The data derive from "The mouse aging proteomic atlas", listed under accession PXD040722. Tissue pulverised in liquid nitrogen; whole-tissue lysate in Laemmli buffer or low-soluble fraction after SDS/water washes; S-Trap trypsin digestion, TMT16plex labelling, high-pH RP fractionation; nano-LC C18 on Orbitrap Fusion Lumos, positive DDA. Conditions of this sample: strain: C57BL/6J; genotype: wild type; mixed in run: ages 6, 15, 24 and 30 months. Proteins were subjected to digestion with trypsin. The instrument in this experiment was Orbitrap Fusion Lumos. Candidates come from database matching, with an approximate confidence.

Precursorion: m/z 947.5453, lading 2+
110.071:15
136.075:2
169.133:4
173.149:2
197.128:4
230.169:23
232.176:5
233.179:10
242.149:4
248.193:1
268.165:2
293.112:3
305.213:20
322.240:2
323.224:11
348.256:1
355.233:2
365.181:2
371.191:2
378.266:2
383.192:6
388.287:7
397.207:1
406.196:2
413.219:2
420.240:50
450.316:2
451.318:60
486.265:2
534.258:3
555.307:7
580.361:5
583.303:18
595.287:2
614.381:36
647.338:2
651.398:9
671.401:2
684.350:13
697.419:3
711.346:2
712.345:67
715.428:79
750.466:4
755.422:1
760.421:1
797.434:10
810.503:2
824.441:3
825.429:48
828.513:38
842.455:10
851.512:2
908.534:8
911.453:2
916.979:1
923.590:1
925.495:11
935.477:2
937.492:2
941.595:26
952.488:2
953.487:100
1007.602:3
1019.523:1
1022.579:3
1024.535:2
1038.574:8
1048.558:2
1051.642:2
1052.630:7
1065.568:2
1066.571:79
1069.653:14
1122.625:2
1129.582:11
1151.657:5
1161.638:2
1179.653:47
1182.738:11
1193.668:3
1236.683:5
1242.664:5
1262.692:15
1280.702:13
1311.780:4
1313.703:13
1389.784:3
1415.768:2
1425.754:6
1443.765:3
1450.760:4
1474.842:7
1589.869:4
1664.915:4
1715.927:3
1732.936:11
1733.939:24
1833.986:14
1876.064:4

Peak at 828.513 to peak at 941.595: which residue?
The spacing comes out at 113.082. That corresponds to leucine or isoleucine (L/I), residue mass 113.084.

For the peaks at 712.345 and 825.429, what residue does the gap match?
Between the peaks lies a gap of 113.084, matching leucine or isoleucine (L/I), for which the residue mass is 113.084.

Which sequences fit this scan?
(tmtpro)-DYELQLITYK(tmtpro)
Confidence in the match: high

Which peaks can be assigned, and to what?
953.487 is b5 | 715.428 is y3 | 1066.571 is b6 | 712.345 is b3 | 451.318 is y1 | 420.240 is b1 | 825.429 is b4 | 1179.653 is b7 | 828.513 is y4 | 614.381 is y2 | 941.595 is y5 | 305.213 is tag ion | 583.303 is b2 | 1262.692 is b8-H2O | 1069.653 is y6 | 1280.702 is b8 | 684.350 is a3 | 925.495 is a5 | 1182.738 is y7 | 797.434 is a4 | 1038.574 is a6 | 1052.630 is y6-NH3 | 1474.842 is y9 | 555.307 is a2 | 1425.754 is b9-H2O | 1151.657 is a7 | 242.149 is internal-LQ | 1311.780 is y8 | 293.112 is internal-YE | 1443.765 is b9 | 697.419 is y3-H2O | 534.258 is internal-YELQ | 355.233 is internal-LQL | 406.196 is internal-YEL | 1051.642 is y6-H2O | 371.191 is internal-ELQ | 1048.558 is b6-H2O | 1161.638 is b7-H2O | 136.075 is imm Y | 1415.768 is a9 | 810.503 is y4-H2O | 935.477 is b5-H2O | 923.590 is y5-H2O

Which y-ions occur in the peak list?
y1, y2, y3, y4, y5, y6, y7, y8 and y9.

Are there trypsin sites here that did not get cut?
Count: 0.